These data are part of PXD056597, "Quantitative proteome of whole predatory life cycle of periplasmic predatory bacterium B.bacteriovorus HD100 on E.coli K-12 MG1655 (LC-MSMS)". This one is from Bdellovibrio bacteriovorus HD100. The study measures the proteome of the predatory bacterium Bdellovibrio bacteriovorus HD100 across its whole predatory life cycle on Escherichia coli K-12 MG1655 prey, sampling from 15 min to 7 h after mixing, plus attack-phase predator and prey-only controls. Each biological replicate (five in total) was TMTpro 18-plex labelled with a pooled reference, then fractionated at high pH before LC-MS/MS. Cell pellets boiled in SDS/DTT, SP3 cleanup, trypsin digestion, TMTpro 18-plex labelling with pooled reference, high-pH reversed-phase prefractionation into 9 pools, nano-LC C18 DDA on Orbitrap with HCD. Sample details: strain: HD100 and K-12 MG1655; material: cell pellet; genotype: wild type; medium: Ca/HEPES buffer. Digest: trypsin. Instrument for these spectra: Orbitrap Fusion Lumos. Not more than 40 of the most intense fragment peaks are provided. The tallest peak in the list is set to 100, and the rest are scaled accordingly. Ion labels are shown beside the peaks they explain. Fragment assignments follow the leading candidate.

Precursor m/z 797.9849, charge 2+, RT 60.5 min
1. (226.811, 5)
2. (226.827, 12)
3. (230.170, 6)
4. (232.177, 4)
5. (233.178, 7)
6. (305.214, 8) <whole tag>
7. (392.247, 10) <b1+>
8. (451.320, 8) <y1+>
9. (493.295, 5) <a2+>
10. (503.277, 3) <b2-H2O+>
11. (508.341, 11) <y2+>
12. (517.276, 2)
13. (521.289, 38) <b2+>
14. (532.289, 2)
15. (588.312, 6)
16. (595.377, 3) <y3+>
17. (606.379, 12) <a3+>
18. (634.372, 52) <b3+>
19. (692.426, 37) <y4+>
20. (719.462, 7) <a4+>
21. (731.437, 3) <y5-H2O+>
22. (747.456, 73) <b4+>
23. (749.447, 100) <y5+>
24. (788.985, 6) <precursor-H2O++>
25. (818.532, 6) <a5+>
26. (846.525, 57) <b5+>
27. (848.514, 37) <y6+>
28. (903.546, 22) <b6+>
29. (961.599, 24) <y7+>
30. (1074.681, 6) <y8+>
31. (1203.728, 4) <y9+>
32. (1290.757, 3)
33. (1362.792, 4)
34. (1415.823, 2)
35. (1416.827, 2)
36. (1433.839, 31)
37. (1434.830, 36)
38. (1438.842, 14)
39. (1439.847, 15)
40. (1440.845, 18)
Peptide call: [TMTpro]-SEILVGPSGK[TMTpro]
Certainty: near certain
Elemental formula: C59[13C]14H125N13[15N]4O21; Precursor error: -2.2 ppm; Explained intensity: 76%; Backbone bonds with an ion: 9 of 9; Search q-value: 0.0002; Precursor neutral mass: 1593.955 Da